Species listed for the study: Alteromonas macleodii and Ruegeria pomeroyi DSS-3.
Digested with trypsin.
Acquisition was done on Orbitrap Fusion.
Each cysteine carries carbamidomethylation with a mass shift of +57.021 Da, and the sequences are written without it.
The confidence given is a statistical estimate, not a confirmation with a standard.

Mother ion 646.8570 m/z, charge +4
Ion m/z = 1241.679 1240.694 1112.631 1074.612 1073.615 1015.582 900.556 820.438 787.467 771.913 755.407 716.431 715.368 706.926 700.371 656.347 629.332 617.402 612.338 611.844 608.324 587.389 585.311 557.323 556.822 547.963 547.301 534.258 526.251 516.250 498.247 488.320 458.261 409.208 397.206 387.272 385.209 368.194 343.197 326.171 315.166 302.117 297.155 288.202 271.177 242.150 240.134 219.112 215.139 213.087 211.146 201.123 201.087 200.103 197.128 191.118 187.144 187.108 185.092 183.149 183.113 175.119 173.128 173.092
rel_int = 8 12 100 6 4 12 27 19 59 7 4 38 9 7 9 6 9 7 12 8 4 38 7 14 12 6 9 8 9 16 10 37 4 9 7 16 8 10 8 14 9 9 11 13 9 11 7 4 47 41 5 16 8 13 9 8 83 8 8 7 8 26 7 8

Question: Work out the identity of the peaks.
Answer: 175.119 y1, 288.202 y2, 387.272 y3, 488.320 y4, 587.389 y5, 716.431 y6, 787.467 y7, 900.556 y8, 1015.582 y9, 1112.631 y10, 556.822 y10^2+, 1240.694 y11, 215.139 b2, 534.258 b5, 271.177 y2-NH3, 611.844 y11-H2O^2+, 612.338 y11-NH3^2+, 197.128 b2-H2O, 385.209 b4-H2O, 516.250 b5-H2O, 629.332 b6-H2O, 700.371 b7-H2O, 187.144 a2, 173.092 internal AE-CO, 173.128 internal LS-CO, 183.113 internal LS-H2O, 185.092 internal PD-CO, 200.103 internal AQ, 201.087 internal AE, 201.123 internal LS, 213.087 internal PD, 242.150 internal IQ, 315.166 internal GGVT, 326.171 internal PDI, 343.197 internal TIQ, 397.206 internal PDIA, 526.251 internal PDIAE, 557.323 y10^2+ 13C

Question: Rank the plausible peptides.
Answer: TLSTMLAQAGGVTIQPDIAEVTVIR
Probability: 0.99

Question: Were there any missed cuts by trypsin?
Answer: Count: 0.